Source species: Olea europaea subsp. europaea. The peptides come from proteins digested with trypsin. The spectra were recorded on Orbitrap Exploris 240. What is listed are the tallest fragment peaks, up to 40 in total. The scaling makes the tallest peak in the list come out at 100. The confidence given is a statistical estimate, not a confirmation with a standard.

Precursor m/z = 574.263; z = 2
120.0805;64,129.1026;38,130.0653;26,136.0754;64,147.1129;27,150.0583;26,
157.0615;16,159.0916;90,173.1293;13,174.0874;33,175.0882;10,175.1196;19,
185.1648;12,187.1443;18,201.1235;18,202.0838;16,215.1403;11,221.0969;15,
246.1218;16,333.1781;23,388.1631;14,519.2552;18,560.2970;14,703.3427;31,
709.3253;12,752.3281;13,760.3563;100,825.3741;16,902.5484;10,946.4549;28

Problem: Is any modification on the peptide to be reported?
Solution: No, there is none to report.

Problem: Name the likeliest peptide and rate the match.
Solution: {"NSWGPSWGEK": 0.99}

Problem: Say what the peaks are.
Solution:
- y1, 147.1129
- y3, 333.1781
- y4, 519.2552
- y6, 703.3427
- y7, 760.3563
- y8, 946.4549
- b2, 202.0838
- b3, 388.1631
- y1-H2O, 129.1026
- a2, 174.0874
- imm. W, 159.0916

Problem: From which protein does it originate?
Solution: Actinidain (OLEA9_A008835, A0A8S0PU05), residues 321 to 330 (not unique: other genes encoding it, 1).

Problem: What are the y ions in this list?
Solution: y1, y3, y4, y6, y7 and y8.

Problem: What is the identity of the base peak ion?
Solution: The signal at m/z 760.3563 is annotated y7: the last 7 residues (GPSWGEK), charge 1+.

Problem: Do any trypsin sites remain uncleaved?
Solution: It has none.